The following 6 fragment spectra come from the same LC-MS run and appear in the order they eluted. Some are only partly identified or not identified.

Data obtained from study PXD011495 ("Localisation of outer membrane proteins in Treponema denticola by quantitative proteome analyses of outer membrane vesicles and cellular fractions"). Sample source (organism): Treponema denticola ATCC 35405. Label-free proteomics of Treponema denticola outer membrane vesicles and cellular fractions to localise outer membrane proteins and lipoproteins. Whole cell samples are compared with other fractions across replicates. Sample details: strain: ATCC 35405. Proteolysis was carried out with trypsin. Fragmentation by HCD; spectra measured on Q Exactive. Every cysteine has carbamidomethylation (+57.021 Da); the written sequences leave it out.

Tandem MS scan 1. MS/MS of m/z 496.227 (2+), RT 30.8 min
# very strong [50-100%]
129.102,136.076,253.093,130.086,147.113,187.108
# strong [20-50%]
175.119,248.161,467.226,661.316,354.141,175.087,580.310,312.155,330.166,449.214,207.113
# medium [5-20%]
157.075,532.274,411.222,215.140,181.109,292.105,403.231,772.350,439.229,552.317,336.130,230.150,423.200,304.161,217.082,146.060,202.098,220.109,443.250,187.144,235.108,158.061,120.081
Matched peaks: none
Sequence: no peptide assigned
Precursor neutral mass: 990.439 Da

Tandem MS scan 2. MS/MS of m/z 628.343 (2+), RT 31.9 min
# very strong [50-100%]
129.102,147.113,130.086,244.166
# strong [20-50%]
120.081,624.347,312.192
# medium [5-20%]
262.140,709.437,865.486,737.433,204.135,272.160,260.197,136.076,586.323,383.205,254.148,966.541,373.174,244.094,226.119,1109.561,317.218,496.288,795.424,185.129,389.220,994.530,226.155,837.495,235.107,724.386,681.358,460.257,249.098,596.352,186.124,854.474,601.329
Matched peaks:
y1-H2O 129.102
y1-NH3 130.086
y1 147.113
y2-H2O 186.124
y2 204.135
b3 383.205
b7++ 389.220
b4 496.288
Sequence: PERLPPSM[Oxidation]KGK 35% or KYNAIFKEDK 20%
Precursor neutral mass: 1254.671 Da

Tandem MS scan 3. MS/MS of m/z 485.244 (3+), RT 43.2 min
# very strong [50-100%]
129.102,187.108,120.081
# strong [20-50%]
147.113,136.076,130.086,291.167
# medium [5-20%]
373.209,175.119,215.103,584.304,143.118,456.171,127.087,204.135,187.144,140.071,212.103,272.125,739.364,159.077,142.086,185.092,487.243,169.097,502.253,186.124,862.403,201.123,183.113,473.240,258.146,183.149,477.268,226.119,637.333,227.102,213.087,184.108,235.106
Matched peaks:
immonium F 120.081
y1-H2O 129.102
y1-NH3 130.086
y1 147.113
y2-H2O 186.124
y2-NH3 187.108
y2 204.135
b2-H2O 212.103
b2-NH3 213.087
int. FS 235.106
y3 291.167
y4-NH3 373.209
b4-H2O 456.171
y5 477.268
y7 739.364
Sequence: QTEDLKDFSVSGK 90%
Molecular formula: C62H100N16O24 | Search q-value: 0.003 | Organism: Treponema denticola | Precursor neutral mass: 1452.710 Da | Order taken from the database: Q1-K6, D7-F8, S9-V10

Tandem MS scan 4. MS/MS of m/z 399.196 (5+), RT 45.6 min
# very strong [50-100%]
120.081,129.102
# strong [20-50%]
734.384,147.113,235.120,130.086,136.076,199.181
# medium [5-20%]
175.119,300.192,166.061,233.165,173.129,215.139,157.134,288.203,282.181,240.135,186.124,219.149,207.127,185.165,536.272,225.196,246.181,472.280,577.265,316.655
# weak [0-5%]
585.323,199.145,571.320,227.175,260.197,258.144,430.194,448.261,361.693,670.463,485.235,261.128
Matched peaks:
immonium F 120.081
y1-H2O 129.102
y1-NH3 130.086
immonium Y 136.076
y1 147.113
int. GK 186.124
a2 219.149
int. KE-H2O 240.135
y2 246.181
int. KE 258.144
y3-NH3 300.192
y6++ 361.693
int. GKED 430.194
y4 448.261
y5 585.323
Sequence: VFGKEDMVNSYHHMAVK 85%
Molecular formula: C88H134N24O25S2 | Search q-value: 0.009 | Organism: Treponema denticola | Precursor neutral mass: 1990.944 Da | Order taken from the database: V1-Y11, M14-A15

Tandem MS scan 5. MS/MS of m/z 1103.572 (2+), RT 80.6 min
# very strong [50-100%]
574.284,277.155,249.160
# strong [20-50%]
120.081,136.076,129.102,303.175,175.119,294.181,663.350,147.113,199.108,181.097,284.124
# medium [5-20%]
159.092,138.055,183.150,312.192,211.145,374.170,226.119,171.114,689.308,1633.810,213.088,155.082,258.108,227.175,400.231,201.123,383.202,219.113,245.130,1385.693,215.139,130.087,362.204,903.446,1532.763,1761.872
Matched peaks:
y1-H2O 129.102
y1-NH3 130.087
immonium Y 136.076
y1 147.113
a2 249.160
b2 277.155
int. IPT-H2O 294.181
int. IPT 312.192
y3 362.204
y5 574.284
y6 689.308
y8 903.446
Sequence: LYIPTITQELMTLDPDNTK 90%
Molecular formula: C98H160N22O33S | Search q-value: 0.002 | Organism: Treponema denticola | Precursor neutral mass: 2205.129 Da | Order taken from the database: L1-Y2, I3-M11, T12-L13, P15-D16, N17-T18

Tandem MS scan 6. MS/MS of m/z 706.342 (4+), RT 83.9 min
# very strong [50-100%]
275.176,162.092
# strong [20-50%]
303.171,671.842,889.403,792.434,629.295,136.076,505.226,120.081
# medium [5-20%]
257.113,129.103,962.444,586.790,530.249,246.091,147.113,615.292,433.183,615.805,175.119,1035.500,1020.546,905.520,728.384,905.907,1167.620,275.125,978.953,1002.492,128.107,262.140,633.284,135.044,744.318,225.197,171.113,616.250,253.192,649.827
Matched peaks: none
Sequence: no peptide assigned
Precursor neutral mass: 2821.339 Da